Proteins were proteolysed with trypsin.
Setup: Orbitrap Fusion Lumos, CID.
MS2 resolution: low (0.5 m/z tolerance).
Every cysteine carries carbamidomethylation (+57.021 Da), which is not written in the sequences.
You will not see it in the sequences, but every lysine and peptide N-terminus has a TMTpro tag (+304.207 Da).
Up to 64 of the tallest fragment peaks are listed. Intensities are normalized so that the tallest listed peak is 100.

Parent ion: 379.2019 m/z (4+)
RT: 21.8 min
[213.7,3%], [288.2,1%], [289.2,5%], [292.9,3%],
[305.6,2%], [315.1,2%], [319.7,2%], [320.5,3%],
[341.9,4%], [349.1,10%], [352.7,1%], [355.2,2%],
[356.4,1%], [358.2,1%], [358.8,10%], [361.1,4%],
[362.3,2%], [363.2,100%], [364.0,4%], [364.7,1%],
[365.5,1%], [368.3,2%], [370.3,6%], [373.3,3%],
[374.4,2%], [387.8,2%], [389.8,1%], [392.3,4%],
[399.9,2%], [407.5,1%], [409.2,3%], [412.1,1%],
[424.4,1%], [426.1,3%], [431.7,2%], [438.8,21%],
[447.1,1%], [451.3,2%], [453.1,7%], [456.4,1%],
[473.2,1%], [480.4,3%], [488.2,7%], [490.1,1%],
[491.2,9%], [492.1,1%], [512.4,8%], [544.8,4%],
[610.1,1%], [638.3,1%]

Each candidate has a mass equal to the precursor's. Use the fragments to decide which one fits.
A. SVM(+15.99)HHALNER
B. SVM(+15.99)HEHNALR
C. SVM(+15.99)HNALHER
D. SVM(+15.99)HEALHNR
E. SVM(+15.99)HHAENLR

D, that is, SVM(+15.99)HEALHNR. Counting the matched b and y ions gives 13 for A, 18 for B, 12 for C, 20 for D and 15 for E.

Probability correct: 98%
Annotation:
y2: 289.2
y6^2: 370.3
b1: 392.3
y3: 426.1
y7^2: 438.8
b6^2: 488.2
b2: 491.2
b2+i: 492.1
y8^2: 512.4
b7^2: 544.8